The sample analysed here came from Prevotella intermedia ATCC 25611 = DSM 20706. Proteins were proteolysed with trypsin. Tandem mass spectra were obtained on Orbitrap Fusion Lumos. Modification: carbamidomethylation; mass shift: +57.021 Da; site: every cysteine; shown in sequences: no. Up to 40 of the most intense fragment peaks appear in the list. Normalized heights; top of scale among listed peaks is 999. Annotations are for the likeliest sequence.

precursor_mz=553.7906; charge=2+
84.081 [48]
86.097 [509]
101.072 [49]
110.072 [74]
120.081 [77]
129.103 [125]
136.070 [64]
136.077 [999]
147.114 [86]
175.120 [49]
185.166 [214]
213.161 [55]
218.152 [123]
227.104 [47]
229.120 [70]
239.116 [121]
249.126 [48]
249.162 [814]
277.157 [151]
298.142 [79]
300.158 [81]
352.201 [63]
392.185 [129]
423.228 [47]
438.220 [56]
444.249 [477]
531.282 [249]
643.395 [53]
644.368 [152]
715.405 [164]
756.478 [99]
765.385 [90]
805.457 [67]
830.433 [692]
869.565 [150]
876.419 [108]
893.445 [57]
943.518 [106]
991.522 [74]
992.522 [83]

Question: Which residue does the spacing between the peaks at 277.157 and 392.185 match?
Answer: Spacing 115.028 -> aspartate (D), residue mass 115.027.

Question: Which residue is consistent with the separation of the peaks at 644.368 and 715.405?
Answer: The separation is 71.037, consistent with alanine (A) at residue mass 71.037.

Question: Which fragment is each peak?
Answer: Imm-K-NH3 (84.081), Imm-L/I (86.097), y1-H2O (129.103), Imm-Y (136.077), y1 (147.114), y2 (218.152), int. PE (227.104), int. LD (229.120), a2 (249.162), b2 (277.157), int. PEA (298.142), int. LDA (300.158), b3 (392.185), y4 (444.249), y5 (531.282), y6 (644.368), y7 (715.405), y8 (830.433), y9 (943.518)

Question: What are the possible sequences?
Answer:
1. YLDALSPEAK (prob. 0.99)